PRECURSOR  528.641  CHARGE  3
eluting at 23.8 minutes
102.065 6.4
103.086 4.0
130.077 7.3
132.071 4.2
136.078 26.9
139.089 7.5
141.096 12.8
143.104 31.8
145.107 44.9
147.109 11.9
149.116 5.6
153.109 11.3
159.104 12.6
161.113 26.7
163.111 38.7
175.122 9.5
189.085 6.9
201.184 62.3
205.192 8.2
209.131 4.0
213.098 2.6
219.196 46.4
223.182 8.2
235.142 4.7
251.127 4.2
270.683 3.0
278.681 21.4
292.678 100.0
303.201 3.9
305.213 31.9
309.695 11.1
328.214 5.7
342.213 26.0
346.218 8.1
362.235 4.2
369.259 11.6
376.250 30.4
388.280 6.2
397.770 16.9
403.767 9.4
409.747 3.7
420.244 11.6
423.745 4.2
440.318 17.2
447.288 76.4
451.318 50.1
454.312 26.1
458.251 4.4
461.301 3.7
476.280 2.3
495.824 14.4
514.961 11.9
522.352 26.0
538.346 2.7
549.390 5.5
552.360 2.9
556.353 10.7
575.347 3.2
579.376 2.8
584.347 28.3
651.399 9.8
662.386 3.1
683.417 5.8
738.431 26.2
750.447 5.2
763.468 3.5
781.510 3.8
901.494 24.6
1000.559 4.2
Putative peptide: [+304.2054]-AAHVYSEAK[+304.2054] (very high)
PTMs: an iTRAQ 8-plex tag on the N-terminus and an iTRAQ 8-plex tag on K9
Formula: C57[13C]14H114N18[15N]2O20
Theoretical neutral mass: 1582.8929 Da
Share of listed intensity explained: 44%
Bonds covered: 8 of 8
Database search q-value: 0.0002
Neutral mass: 1582.901 Da
Annotated peaks: 451.32 [y1]; 522.35 [y2]; 651.40 [y3]; 738.43 [y4]; 901.49 [y5]; 1000.56 [y6]; 376.25 [b1]; 447.29 [b2]; 584.35 [b3]; 292.68 [b3++]; 683.42 [b4]; 342.21 [b4++]; 423.75 [b5++]; 458.25 [b6-H2O++]; 556.35 [a3]; 136.08 [imm Y]; 305.21 [whole tag]

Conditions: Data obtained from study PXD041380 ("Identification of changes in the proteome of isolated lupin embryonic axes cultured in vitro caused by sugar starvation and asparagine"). Species listed for the study: Lupinus albus and Lupinus mutabilis. Conditions of this sample: material: embryonic axes; time: 96 h in vitro culture; medium: Heller medium. Digest: trypsin. The data come from Q Exactive.